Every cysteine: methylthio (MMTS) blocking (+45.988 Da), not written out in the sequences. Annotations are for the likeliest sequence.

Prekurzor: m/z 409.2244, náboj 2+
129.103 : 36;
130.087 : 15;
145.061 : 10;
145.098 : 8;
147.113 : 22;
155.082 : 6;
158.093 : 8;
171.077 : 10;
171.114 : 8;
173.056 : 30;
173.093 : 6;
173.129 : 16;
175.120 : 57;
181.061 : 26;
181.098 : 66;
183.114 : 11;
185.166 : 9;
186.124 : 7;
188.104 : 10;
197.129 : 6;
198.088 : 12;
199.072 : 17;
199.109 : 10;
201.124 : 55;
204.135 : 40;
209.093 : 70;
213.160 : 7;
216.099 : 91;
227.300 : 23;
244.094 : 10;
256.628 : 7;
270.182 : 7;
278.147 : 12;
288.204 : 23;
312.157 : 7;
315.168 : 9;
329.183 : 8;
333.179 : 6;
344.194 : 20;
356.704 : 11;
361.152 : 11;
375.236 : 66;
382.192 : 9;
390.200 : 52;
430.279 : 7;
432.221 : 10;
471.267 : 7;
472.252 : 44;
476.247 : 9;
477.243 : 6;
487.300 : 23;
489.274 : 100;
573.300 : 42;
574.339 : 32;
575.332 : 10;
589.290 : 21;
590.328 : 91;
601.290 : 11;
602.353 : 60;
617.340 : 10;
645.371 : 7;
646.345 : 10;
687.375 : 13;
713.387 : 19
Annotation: {"147.113": "y1 +K", "204.135": "y2 +G", "333.179": "y3 +E", "390.200": "y4 +G", "602.353": "y6 +IV", "216.099": "b2 +SQ", "329.183": "b3 +I", "129.103": "y1-18", "130.087": "y1-17", "186.124": "y2-18", "315.168": "y3-18", "713.387": "y7-17", "356.704": "y7-18^2+", "198.088": "b2-18", "199.072": "b2-17", "312.157": "b3-17", "188.104": "a2", "244.094": "internal GEG", "270.182": "internal IVG"}
Proposed peptides:
* SQIVGEGK | almost certain
Modified residues: none
Chemical formula: C34H60N10O13
Calculated monoisotopic mass: 816.4341 Da
Share of listed intensity explained: 30%
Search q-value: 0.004
Measured neutral mass: 816.434 Da
Order taken from the database: S1-Q2

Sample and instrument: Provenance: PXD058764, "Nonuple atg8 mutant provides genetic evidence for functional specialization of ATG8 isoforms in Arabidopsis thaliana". The sample material stems from Arabidopsis thaliana. Sample conditions: strain: Col-0; material: seedlings, 7-day-old; extract: streptavidin pull-down of biotinylated proteins, on-bead trypsin digest. Protein digestion was performed with trypsin. Note that the data were acquired on Orbitrap Exploris 480 with HCD fragmentation.